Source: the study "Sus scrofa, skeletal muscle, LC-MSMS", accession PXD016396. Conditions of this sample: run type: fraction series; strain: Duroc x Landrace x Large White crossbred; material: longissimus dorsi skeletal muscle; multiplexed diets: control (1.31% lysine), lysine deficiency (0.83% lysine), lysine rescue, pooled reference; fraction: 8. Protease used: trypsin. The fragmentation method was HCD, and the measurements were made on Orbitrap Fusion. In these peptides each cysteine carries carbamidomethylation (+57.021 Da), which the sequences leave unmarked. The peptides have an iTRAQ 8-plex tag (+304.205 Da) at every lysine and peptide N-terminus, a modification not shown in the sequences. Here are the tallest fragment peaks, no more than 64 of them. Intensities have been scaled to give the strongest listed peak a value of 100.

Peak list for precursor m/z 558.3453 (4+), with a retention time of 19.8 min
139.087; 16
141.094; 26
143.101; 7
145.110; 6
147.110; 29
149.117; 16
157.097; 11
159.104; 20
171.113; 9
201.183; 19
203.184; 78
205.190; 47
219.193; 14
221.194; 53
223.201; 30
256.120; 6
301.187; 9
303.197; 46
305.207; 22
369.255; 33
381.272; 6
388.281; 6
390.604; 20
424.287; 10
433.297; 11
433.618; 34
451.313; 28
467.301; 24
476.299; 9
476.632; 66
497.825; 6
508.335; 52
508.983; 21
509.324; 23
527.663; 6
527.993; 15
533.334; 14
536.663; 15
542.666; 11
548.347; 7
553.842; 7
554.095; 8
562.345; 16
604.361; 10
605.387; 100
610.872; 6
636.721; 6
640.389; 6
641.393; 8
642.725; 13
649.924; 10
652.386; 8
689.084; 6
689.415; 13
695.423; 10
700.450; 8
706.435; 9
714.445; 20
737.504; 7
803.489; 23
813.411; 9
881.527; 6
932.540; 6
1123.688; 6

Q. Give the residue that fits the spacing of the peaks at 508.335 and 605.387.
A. Measured gap 97.052 versus residue mass 97.053: a match to proline (P).

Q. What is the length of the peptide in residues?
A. 9 amino acid residues.

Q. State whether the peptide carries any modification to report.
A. None.

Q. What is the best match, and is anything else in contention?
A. KKEEPTPGK (confidence 99%)

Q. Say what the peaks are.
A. 451.313 y1, 508.335 y2, 605.387 y3, 303.197 y3++, 706.435 y4, 803.489 y5, 737.504 b1, 369.255 b1++, 390.604 b2+++, 649.924 b3++, 433.618 b3+++, 714.445 b4++, 476.632 b4+++, 508.983 b5+++, 542.666 b6+++, 881.527 b8-H2O++, 553.842 prec-H2O++++, 554.095 prec-NH3++++, 562.345 int KE, 305.207 tag ion